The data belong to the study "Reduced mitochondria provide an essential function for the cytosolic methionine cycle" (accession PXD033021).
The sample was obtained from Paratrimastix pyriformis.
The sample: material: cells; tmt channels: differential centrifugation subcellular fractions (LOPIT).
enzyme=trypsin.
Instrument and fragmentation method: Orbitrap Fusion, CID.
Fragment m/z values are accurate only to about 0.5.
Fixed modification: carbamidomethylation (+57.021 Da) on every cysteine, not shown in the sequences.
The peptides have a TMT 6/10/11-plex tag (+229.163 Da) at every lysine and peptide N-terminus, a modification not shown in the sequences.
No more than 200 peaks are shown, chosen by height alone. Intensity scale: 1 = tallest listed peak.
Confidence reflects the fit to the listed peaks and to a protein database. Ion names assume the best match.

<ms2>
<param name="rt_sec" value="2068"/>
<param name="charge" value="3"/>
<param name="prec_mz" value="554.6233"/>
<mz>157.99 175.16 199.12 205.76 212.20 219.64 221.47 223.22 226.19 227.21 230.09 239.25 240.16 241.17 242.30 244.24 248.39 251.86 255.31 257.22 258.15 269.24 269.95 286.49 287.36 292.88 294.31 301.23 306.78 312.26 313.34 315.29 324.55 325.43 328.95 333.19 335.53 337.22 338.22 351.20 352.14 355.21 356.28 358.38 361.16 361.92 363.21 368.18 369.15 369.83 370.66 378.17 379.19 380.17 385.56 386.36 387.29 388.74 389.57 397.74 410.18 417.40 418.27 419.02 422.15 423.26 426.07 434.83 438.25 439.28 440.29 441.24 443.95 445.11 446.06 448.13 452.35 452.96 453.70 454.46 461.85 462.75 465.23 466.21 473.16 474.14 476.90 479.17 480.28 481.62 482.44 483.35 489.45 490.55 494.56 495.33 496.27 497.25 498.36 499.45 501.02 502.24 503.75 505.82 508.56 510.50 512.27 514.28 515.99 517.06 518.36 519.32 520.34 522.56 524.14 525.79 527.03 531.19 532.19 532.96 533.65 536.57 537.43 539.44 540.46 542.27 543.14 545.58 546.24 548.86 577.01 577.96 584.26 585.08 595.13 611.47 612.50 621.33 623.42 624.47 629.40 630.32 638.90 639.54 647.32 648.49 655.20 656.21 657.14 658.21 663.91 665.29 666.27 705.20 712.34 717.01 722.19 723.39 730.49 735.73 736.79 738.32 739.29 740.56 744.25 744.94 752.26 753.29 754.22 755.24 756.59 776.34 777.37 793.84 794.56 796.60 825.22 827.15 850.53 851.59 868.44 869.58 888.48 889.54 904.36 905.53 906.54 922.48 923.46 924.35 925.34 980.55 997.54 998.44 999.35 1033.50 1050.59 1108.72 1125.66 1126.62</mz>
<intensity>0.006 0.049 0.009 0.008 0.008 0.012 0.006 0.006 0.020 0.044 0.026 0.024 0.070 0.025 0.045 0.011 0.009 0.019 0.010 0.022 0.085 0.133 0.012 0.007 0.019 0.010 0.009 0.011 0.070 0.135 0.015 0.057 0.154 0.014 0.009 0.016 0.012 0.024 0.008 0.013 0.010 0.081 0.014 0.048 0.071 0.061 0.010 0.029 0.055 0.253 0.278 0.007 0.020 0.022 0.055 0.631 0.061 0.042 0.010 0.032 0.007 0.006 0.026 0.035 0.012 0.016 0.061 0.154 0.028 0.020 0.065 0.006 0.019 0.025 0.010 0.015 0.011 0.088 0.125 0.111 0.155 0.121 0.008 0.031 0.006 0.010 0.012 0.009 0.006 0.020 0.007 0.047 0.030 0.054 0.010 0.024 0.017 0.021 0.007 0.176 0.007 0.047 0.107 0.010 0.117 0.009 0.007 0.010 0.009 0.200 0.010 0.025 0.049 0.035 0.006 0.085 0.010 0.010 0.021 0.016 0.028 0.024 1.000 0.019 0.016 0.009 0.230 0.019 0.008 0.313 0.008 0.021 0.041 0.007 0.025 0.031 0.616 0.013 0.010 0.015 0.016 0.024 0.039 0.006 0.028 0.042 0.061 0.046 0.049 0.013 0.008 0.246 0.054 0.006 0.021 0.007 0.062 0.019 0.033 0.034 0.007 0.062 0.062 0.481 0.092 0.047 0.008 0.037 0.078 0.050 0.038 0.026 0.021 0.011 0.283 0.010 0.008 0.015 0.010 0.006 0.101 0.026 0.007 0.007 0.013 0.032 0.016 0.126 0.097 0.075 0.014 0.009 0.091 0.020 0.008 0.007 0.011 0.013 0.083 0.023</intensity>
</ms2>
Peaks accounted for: y1 at 175.16 | y2 at 312.26 | y3 at 440.29 | y4 at 537.43 | y4^2 at 269.24 | y5 at 665.29 | y6 at 794.56 | y7 at 922.48 | y7^2 at 461.85 | y8^2 at 525.79 | y10^2 at 638.90 | b2 at 386.36 | b3 at 483.35 | b4 at 612.50 | b5 at 740.56 | b6 at 868.44 | b6^2 at 434.83 | b7 at 997.54 | b7^2 at 499.45 | b8 at 1125.66 | y7-H2O^2 at 452.96 | y8-H2O^2 at 517.06 | a2 at 358.38 | parent-H2O^3 at 548.86 | b2 M+1 at 387.29 | y3 M+1 at 441.24 | y5 M+1 at 666.27 | b6 M+1 at 869.58 | b7 M+1 at 998.44 | b8 M+1 at 1126.62
Best match: GVPEQQEQPQHR (confidence 99%)
PTMs: only the fixed ones; Precursor error: -0.2 ppm; Explained intensity: 51%; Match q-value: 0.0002; From protein: 40S ribosomal protein S20 (PAPYR_1964, A0ABQ8UUI0); Precursor neutral mass: 1660.848 Da